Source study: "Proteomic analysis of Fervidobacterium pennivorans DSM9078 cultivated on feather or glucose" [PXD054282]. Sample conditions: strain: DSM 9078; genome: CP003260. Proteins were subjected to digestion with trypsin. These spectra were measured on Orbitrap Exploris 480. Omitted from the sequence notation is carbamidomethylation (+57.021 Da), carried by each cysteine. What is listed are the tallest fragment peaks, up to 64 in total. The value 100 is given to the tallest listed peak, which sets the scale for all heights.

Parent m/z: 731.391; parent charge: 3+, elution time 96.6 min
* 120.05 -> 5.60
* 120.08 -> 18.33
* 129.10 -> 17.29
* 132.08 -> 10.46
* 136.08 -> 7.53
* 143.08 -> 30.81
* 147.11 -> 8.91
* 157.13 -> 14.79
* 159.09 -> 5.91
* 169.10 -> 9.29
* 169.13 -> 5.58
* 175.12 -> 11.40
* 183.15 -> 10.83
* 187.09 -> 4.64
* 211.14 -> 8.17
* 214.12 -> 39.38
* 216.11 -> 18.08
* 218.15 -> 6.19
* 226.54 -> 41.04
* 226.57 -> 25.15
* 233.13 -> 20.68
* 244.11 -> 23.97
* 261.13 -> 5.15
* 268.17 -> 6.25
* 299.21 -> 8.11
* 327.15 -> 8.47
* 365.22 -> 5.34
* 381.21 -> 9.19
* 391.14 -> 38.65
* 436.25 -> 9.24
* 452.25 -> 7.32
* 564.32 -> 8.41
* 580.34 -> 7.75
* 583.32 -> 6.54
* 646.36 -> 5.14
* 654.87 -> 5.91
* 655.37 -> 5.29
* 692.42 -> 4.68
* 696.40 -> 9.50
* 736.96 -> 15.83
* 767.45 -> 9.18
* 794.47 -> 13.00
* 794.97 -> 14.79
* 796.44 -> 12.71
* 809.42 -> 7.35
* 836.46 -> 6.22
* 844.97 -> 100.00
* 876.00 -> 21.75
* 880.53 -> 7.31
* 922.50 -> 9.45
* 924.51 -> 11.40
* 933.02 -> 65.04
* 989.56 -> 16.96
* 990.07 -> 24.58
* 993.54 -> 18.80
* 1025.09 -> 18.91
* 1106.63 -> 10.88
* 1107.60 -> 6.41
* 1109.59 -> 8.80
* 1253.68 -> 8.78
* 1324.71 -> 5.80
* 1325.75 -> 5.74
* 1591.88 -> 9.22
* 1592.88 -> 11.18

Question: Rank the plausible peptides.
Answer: GWM(ox)LPPGLAFIAINDKAYAK (very high)

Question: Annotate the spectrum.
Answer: 844.97 = y16(2+), 391.14 = b3, 244.11 = b2, 993.54 = y9, 120.08 = immonium F, 216.11 = a2, 129.10 = y1-H2O, 796.44 = y15(2+), 1592.88 = y15 M+1, 1106.63 = y10, 922.50 = y8, 436.25 = PPGLA internal, 1591.88 = y15, 381.21 = y3, 147.11 = y1, 1253.68 = y11, 327.15 = b3-CH4SO, 580.34 = y5, 136.08 = immonium Y, 809.42 = y7, 452.25 = y4, 583.32 = PPGLAF internal, 268.17 = PGL internal, 836.46 = y16-NH3(2+), 218.15 = y2, 159.09 = immonium W, 1324.71 = y12, 365.22 = LPPG internal

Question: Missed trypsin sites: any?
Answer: 1, located after K16.

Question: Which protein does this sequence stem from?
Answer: Serine-pyruvate aminotransferase/archaeal aspartate aminotransferase (Ferpe_0342, H9UAE0), residues 192 to 211.

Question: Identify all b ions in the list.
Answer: b2 and b3.